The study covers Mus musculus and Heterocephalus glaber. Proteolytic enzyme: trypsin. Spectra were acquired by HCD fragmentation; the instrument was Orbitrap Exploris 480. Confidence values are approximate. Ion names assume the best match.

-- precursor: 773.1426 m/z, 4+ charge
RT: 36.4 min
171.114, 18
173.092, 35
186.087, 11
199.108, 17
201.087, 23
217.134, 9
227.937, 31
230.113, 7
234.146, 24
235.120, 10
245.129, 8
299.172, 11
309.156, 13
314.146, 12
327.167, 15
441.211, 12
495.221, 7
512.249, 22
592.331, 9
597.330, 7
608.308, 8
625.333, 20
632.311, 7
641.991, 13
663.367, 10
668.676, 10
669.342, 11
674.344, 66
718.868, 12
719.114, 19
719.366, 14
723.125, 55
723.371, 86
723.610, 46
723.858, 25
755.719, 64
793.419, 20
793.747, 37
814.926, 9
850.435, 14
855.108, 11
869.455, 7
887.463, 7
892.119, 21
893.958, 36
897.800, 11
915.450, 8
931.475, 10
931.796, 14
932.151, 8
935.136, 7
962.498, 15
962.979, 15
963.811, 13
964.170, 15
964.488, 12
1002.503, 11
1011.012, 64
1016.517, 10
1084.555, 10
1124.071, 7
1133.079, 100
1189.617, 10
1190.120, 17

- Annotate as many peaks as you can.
  y2 +SK 234.15; y6 592.33; y7 +A 663.37; y9 +SH 887.46; y16^2 814.93; y17^2 +A 850.44; y18^2 +S 893.96; y19^2 +H 962.50; y19^3 641.99; y20^2 +P 1011.01; y20^3 674.34; y21^2 +F 1084.56; y21^3 723.37; y22^2 +P 1133.08; y22^3 755.72; y23^2 +L 1189.62; y23^3 793.42; y25^3 +NA 855.11; y26^3 +Q 897.80; y27^3 +T 931.48; y28^4 +P 723.13; b2 +AE 201.09; y9-18 869.46; y20-17^2 1002.50; y22-18^2 1124.07; a2 173.09; internal-PT-28 171.11; internal-NA 186.09; internal-PT 199.11; internal-PF-28 217.13; internal-TQ 230.11; internal-PH 235.12; internal-PF 245.13; internal-NAL 299.17; internal-PTQ-18 309.16; internal-QNA 314.15; internal-PTQ 327.17; internal-PTQN 441.21; internal-PTQNA 512.25; internal-PTQNAL 625.33; y23^3 13C 793.75; y23^2 13C 1190.12

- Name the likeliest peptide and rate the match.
  AEPTQNALPFPHSAGDRTQALSHASSAISK (0.99)